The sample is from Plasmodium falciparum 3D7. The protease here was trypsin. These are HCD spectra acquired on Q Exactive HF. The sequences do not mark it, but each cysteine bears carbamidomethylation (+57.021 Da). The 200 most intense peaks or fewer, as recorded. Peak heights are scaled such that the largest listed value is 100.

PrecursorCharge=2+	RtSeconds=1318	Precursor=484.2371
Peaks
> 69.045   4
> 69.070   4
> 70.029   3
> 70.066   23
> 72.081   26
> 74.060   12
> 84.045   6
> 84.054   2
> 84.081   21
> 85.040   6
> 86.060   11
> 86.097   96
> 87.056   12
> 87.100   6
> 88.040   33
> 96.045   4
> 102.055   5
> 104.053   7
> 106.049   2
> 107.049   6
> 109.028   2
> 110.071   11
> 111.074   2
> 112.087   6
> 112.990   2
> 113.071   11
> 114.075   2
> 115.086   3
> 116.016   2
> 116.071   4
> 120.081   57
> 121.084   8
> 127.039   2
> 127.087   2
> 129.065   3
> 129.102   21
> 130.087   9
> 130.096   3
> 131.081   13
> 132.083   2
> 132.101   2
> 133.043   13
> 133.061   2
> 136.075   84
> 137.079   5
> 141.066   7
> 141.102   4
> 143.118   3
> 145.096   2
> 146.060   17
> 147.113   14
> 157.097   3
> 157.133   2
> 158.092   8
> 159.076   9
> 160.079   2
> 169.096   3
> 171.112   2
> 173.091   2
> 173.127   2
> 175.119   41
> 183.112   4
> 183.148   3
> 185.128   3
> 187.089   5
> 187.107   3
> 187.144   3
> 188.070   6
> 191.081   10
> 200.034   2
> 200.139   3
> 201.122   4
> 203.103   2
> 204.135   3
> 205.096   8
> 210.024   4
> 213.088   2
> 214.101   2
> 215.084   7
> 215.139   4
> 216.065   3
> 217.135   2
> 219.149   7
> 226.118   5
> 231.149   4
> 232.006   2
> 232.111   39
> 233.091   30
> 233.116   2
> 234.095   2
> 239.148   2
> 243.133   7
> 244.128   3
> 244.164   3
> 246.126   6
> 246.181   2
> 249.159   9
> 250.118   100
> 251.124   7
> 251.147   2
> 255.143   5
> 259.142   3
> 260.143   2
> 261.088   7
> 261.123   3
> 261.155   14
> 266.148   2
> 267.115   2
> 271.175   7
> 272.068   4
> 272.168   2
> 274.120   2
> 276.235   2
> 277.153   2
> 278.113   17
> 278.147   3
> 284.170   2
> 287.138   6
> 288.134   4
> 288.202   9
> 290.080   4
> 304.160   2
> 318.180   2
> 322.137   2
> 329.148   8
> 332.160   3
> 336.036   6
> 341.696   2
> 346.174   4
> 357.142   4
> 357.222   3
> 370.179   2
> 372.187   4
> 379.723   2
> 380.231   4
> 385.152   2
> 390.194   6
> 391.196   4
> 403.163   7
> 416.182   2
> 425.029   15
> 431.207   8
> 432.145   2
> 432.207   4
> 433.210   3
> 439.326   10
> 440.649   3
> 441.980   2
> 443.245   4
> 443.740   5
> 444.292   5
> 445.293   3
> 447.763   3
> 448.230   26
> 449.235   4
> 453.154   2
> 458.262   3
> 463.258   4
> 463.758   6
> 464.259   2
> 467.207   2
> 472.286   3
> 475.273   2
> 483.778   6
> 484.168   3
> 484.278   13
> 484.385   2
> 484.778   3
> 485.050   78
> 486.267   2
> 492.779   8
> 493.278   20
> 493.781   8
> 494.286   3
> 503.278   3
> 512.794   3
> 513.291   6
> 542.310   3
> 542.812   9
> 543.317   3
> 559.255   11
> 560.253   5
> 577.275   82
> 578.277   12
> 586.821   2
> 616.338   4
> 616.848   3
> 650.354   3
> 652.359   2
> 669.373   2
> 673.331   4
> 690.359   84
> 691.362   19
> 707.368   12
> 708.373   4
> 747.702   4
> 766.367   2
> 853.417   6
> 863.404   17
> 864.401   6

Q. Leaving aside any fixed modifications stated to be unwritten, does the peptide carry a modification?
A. Negative.

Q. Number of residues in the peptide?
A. Residue count: 7.

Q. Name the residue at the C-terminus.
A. R (arginine).

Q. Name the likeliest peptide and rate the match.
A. NYIECLR (prob. 99%)

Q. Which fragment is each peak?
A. 250.118 a2, 86.097 Imm-L/I, 690.359 y5, 136.075 Imm-Y, 577.275 y4, 175.119 y1, 448.230 y3, 691.362 y5 isotope, 278.113 b2, 133.043 Imm-C(cam), 87.056 a1, 578.277 y4 isotope, 288.202 y2, 249.159 internal-YI-CO, 158.092 y1-NH3, 431.207 y3-NH3, 261.088 b2-NH3, 271.175 y2-NH3, 403.163 internal-IEC, 243.133 internal-IE, 853.417 y6, 84.045 Imm-E-H2O, 87.100 Imm-L/I isotope, 246.126 internal-CL-CO, 112.087 Imm-R-NH3, 102.055 Imm-E, 137.079 Imm-Y isotope, 432.207 y3-NH3 isotope, 272.068 internal-EC-H2O, 290.080 internal-EC, 215.139 internal-IE-CO, 449.235 y3 isotope, 673.331 y5-NH3, 274.120 internal-CL, 385.152 internal-IEC-H2O, 277.153 internal-YI

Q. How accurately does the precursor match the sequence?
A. Calculated m/z 484.2369 implies an error of +0.4 ppm.

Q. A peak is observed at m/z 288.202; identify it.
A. m/z 288.202, ion y2, the last 2 residues (LR), charge 1+.

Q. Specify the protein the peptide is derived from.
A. Mature parasite-infected erythrocyte surface antigen (PF3D7_0500800, Q8I492), residues 103 to 109.

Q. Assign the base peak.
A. m/z 250.118 is identified as a2, representing the first 2 residues (NY), charge 1+, minus CO.